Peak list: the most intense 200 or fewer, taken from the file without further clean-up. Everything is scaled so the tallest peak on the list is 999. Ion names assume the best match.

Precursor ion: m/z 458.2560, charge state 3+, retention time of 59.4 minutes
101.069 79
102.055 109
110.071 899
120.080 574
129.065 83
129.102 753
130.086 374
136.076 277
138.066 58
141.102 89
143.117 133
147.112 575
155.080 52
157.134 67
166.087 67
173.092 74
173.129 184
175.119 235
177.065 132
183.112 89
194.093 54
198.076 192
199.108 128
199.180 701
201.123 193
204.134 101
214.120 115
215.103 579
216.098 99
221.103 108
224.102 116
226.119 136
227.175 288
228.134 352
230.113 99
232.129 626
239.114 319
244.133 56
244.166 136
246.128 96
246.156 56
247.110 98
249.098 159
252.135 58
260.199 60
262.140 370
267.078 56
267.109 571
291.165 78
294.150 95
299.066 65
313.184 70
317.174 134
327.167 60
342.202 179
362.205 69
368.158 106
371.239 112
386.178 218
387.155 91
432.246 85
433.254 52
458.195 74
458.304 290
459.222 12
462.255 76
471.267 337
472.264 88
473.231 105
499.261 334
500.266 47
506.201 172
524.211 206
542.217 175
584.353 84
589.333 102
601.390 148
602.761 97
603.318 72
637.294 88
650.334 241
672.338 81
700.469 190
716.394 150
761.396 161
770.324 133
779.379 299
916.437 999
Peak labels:
  147.11 y1 +K
  204.13 y2 +G
  291.17 y3 +S
  362.21 y4 +A
  589.33 y6 +VQ
  386.18 b3 +RDN
  499.26 b4 +L
  342.20 b6²⁺ +LA
  129.10 y1-H2O
  130.09 y1-NH3
  173.09 y4-NH3²⁺
  473.23 y5-NH3
  471.27 a4
  500.27 b4 iso1
Possible identities:
  RDNLLATVQASGK (0.90)
Error: -0.6 ppm
Matched intensity: 20%
Bonds covered: 8 of 12
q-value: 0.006
Protein: (S)-3-amino-2-methylpropionate transaminase (g.39442, A0A1B6FKA1)
Protein positions: 399-411
Neutral mass: 1371.746 Da
Probable second peptide in the scan: HETSSLDK, charge 2, m/z 458.72; its peaks: y2 262.14, b2 267.11, b3 368.16, y4 462.26, b5 542.22, y6 650.33, y7 779.38

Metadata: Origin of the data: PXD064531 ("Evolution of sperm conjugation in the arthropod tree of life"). Recorded for this sample: organism: Cuerna striata; material: spermatostyles (pooled from several males); extract: SDS-PAGE gel slice, in-gel tryptic digest; fraction: gel slice 3. Cleavage enzyme: trypsin. Recorded on Orbitrap Fusion Lumos.